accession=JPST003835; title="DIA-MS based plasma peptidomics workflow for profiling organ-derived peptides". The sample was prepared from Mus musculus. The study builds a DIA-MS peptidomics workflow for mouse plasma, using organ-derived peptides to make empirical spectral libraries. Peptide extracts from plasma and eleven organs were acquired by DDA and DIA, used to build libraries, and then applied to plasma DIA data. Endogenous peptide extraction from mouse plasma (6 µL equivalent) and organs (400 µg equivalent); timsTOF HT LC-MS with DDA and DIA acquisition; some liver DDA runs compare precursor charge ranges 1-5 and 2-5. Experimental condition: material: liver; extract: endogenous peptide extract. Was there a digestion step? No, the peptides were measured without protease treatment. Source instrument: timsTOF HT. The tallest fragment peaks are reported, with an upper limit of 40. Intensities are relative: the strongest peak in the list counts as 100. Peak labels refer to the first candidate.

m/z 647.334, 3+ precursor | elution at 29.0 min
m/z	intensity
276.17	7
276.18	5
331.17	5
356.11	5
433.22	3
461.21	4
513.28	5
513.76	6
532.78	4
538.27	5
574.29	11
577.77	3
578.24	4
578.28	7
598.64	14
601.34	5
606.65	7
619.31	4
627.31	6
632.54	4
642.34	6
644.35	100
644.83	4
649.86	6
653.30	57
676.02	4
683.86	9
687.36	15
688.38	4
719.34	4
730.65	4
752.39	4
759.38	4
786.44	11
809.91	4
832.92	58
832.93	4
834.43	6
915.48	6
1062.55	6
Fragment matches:
y3	331.17
y5	574.29
y6	687.36
y7	786.44
y8	915.48
y9	1062.55
y11 2+	644.35
y13 2+	759.38
y14 2+	832.92
b2	276.17
b4	538.27
b5	653.30
b9 2+	577.77
b10 2+	627.31
b11 2+	683.86
internal PKFEV	601.34
Ranking:
#1 FKFDDPKFEVIDKPQS 99%
PTMs: none
Chemical formula: C91H134N20O27
Bonds covered: 10 of 15
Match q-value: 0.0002
Observed mass: 1938.980 Da
Residues whose order the peaks leave open: F1-K2, P6-K7, D12-K13, P14-S16